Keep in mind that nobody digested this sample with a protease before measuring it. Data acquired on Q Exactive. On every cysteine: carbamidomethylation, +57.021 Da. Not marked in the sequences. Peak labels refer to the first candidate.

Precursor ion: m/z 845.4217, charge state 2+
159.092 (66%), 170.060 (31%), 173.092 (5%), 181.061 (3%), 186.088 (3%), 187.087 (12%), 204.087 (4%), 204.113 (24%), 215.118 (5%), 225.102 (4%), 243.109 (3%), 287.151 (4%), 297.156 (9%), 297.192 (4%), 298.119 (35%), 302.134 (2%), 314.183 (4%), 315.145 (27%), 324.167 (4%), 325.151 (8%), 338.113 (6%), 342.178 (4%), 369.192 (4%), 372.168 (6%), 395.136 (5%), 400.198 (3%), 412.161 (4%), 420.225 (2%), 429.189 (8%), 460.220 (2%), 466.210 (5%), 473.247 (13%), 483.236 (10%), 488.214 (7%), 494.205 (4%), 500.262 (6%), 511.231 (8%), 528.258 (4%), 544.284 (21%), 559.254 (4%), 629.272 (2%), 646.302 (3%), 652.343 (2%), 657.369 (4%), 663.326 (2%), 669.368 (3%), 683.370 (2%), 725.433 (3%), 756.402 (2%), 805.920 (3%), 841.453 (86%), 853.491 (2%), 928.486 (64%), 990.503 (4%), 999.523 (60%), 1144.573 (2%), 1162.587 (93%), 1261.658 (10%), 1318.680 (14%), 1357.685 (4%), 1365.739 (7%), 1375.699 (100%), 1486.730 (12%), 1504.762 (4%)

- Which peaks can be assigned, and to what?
  173.092 y2 +PG, 473.247 y5 +GSR, 544.284 y6 +A, 657.369 y7 +I, 841.453 y9 +PS, 928.486 y10 +S, 999.523 y11 +A, 500.262 y11^2, 1162.587 y12 +Y, 1261.658 y13 +V, 1318.680 y14 +G, 1375.699 y15 +G, 315.145 b2 +WQ, 372.168 b3 +G, 429.189 b4 +G, 528.258 b5 +V, 1144.573 y12-18, 1357.685 y15-18, 1486.730 y16-17, 298.119 b2-17, 412.161 b4-17, 511.231 b5-17, 287.151 a2, 186.088 int QG, 243.109 int QGG, 342.178 int QGGV, 159.092 imm(W)

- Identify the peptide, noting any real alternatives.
  1) WQGGVYASPSIAGSRPG (confident, 99%)